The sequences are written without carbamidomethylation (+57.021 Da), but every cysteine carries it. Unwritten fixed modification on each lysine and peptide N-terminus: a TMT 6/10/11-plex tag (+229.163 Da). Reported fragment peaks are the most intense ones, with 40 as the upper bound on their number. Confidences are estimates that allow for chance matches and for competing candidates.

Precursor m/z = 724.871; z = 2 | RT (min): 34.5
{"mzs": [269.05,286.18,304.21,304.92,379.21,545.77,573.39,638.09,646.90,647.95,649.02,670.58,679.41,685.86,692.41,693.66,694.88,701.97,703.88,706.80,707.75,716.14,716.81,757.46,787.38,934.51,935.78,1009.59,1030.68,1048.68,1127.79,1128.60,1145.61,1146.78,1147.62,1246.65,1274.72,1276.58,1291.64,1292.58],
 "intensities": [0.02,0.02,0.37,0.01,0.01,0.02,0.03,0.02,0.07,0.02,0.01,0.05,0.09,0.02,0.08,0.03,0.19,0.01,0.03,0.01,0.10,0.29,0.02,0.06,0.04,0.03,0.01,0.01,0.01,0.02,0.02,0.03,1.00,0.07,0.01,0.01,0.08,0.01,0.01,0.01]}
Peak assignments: 304.21 = y2, 545.77 = y8(2+), 573.39 = b7(2+), 692.41 = y5, 716.14 = precursor-H2O(2+), 757.46 = b4, 934.51 = y7, 1128.60 = b7-NH3, 1145.61 = b7, 1146.78 = b7 M+1, 1274.72 = b8
Likeliest peptide: ERLELCDER (firm, 98%)
Modified residues: only the fixed ones; Elemental formula: C56[13C]4H102N17[15N]O21S; Backbone bonds with an ion: 5 of 8; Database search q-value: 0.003; Species: Homo sapiens; Residues the ladder does not order: L3-E4, L5-D7

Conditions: The biological material was derived from Homo sapiens. Conditions of this sample: fraction: 5. Digestion was done with trypsin. How were the spectra acquired? On Orbitrap Fusion Lumos, using CID. Fragment tolerance: 0.5 m/z.